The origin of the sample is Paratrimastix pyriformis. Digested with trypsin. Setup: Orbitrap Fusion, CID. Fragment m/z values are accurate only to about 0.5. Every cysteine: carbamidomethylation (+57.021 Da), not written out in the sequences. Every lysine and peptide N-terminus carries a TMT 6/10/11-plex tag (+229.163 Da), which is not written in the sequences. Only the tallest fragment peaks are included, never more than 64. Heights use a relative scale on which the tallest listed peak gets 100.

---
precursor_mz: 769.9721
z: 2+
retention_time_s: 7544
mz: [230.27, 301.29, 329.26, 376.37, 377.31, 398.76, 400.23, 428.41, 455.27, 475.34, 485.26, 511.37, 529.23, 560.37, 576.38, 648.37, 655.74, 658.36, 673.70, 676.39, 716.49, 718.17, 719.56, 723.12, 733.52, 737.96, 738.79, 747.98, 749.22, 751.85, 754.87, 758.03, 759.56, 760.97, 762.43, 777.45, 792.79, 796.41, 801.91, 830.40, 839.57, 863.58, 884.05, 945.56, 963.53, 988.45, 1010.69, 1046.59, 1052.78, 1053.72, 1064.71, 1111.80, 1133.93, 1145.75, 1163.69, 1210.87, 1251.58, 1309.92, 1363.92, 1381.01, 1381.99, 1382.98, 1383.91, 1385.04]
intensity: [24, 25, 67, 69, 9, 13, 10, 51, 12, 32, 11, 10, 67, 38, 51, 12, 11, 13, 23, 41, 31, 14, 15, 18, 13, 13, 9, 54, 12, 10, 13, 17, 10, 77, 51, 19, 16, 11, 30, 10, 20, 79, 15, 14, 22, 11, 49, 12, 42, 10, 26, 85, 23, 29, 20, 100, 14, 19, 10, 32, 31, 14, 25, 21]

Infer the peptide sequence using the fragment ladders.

Precursor m/z = 769.9721, charge = 2+, neutral mass = 1537.930 Da.

y-ion series, C-terminus onward, starting at 19.018 (water plus a proton):
y1 376.37: +357.35 = K(+229.16)
y2 475.34: +98.97 = V
y3 576.38: +101.04 = T
y4 762.43: +186.05 = W
y5 863.58: +101.15 = T
y6 1010.69: +147.11 = F
y7 1111.80: +101.11 = T
y8 1210.87: +99.07 = V
From: last y ion; to: whole peptide (MH+); difference: 328.07 = V with the terminal +229.16

b series read N-terminus first; origin at a proton (1.007):
b1 329.26: +328.25 = V with the terminal +229.16
b2 428.41: +99.15 = V
b3 529.23: +100.82 = T
b4 676.39: +147.16 = F
b5 777.45: +101.06 = T
b6 963.53: +186.08 = W
b7 1064.71: +101.18 = T
b8 1163.69: +98.98 = V
Gap between the last b ion and the whole peptide (MH+, less water): 357.24 = K(+229.16)

The peptide matched here is VVTFTWTVK; its mass is calculated as 1537.927 Da.

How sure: confident, 99%
Assigned peaks:
mz,ion
376.37,y1
475.34,y2
576.38,y3
762.43,y4
863.58,y5
1010.69,y6
1111.80,y7
1210.87,y8
329.26,b1
428.41,b2
529.23,b3
676.39,b4
777.45,b5
963.53,b6
1064.71,b7
1163.69,b8
511.37,b3-18
658.36,b4-18
759.56,b5-18
945.56,b6-18
1046.59,b7-18
1145.75,b8-18
301.29,a1
400.23,a2
760.97,parent-18^2
377.31,y1 isotope